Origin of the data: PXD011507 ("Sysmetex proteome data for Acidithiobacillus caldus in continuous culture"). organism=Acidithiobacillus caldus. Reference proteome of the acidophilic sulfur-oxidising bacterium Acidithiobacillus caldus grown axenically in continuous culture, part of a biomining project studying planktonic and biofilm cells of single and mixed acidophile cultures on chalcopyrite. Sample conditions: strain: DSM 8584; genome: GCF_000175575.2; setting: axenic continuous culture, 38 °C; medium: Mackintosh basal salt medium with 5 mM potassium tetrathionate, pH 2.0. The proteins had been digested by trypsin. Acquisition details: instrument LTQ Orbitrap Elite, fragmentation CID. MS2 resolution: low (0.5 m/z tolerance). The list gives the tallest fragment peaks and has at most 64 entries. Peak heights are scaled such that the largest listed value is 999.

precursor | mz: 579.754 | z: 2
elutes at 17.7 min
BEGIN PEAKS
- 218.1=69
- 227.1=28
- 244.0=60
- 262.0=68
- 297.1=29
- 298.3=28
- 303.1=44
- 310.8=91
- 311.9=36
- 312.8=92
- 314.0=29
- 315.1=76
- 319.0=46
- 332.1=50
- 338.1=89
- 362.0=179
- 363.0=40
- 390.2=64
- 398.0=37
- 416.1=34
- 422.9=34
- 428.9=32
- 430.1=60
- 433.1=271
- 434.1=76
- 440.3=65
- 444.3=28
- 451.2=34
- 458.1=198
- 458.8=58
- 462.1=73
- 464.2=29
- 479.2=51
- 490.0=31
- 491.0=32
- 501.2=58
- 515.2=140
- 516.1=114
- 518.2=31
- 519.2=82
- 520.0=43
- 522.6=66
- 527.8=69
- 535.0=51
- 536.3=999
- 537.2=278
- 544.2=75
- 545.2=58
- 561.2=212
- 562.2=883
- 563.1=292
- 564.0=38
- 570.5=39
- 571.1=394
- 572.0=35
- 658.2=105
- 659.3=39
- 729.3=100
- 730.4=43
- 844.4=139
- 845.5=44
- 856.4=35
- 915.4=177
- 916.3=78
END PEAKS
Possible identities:
1. NEADASMHGAR - 0.99
Chemical formula: C44H71N17O18S; Protein match: Chaperone protein DnaK (dnaK, A0A1E7YMD0); Protein positions: 537-547; Species: Acidithiobacillus caldus; Order taken from the database: N1-E2, S6-M7, G9-R11
Fragment matches: {"b2": 244.0, "b3-H2O": 297.1, "y3": 303.1, "b3": 315.1, "b4": 430.1, "y4": 440.3, "y9 2+": 458.1, "b5": 501.2, "y6": 658.2, "y6 M+1": 659.3, "y7": 729.3, "y7 M+1": 730.4, "y8": 844.4, "y8 M+1": 845.5, "b8": 856.4, "y9": 915.4, "y9 M+1": 916.3}